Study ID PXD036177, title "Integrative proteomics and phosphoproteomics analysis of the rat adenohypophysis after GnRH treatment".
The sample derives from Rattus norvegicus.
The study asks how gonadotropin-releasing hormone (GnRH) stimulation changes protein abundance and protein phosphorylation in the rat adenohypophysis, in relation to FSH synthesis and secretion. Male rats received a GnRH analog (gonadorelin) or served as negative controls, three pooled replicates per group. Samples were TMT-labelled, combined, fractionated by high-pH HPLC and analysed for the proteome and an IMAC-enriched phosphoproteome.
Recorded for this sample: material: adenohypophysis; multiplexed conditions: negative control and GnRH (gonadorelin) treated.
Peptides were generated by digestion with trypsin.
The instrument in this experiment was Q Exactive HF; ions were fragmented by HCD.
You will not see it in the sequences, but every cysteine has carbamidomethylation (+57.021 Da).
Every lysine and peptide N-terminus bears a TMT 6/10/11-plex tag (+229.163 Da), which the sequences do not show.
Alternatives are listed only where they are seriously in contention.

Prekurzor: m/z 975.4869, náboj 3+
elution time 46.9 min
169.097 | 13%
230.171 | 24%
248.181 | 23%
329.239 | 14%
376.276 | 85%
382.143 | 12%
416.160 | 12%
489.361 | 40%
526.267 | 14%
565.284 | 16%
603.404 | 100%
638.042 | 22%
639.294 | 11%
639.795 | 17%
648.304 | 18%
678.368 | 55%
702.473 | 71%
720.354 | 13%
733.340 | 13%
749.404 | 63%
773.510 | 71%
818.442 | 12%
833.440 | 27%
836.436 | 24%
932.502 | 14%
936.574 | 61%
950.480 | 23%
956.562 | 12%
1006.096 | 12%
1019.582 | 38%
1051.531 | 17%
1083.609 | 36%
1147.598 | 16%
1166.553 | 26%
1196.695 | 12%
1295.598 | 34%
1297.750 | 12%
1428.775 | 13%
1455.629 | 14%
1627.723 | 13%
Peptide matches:
1. GDYIASNTDECTATLM[+15.9949]YAVNLK, 99%
Mods: oxidation on M16 | Monoisotopic mass: 2923.4349 Da | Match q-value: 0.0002
Assigned peaks: y3 at 603.404, y1 at 376.276, y5 at 773.510, y4 at 702.473, b5 at 749.404, y6 at 936.574, b4 at 678.368, y2 at 489.361, y7 at 1083.609, b10 at 1295.598, b9 at 1166.553, b6 at 836.436, tag ion at 230.171, b7 at 950.480, b8 at 1051.531, b3 at 565.284, b11 at 1455.629, b13 at 1627.723, internal-M[+15.9949]YA at 382.143, y8 at 1196.695, y9 at 1297.750